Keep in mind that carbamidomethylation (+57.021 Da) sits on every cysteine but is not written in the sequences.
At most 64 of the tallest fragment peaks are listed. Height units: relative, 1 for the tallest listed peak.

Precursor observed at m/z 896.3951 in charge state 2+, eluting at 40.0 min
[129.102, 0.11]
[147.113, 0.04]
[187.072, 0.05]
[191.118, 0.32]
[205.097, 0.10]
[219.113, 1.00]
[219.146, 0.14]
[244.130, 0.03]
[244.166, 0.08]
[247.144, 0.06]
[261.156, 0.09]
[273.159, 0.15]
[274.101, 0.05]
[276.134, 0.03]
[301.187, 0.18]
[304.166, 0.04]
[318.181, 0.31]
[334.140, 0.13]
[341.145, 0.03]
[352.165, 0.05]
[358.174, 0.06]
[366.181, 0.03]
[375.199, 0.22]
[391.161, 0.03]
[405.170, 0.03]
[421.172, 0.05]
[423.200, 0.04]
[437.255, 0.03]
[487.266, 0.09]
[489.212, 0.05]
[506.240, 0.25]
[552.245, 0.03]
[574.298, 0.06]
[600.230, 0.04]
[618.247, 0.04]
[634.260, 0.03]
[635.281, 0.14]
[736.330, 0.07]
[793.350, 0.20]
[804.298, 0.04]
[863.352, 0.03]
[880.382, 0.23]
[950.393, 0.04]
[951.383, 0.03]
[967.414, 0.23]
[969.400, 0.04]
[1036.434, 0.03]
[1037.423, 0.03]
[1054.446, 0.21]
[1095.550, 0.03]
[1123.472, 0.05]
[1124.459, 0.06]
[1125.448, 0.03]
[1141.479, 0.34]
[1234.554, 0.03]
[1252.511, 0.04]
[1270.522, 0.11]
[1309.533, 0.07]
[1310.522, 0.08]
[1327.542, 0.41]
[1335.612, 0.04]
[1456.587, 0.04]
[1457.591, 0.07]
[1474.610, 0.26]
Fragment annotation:
y1 +K 147.113
y2 +N 261.156
y3 +N 375.199
y4 +M 506.240
y5 +E 635.281
y6 +T 736.330
y7 +G 793.350
y8 +S 880.382
y9 +S 967.414
y10 +S 1054.446
y11 +S 1141.479
y12 +E 1270.522
y13 +G 1327.542
y14 +F 1474.610
b2 +FA 219.113
b3 +V 318.181
y1-H2O 129.102
y2-NH3 244.130
y3-NH3 358.174
y4-NH3 489.212
y8-NH3 863.352
y9-NH3 950.393
y10-H2O 1036.434
y10-NH3 1037.423
y11-H2O 1123.472
y11-NH3 1124.459
y12-H2O 1252.511
y13-H2O 1309.533
y13-NH3 1310.522
y14-H2O 1456.587
y14-NH3 1457.591
a2 191.118
int(GE) 187.072
int(FG) 205.097
int(VF) 247.144
int(GES) 274.101
int(VFG) 304.166
int(FGE) 334.140
int(FGES) 421.172
Peptide candidates:
  FAVFGESSSSGTEMNNK: firm
Modifications: none
Theoretical neutral mass: 1790.7781 Da
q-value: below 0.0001

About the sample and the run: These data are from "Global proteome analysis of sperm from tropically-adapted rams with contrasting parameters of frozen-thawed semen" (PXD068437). The material is from Ovis aries. Experimental condition: strain: hair sheep. The proteins were cleaved with trypsin. Spectrometer: Q Exactive Plus.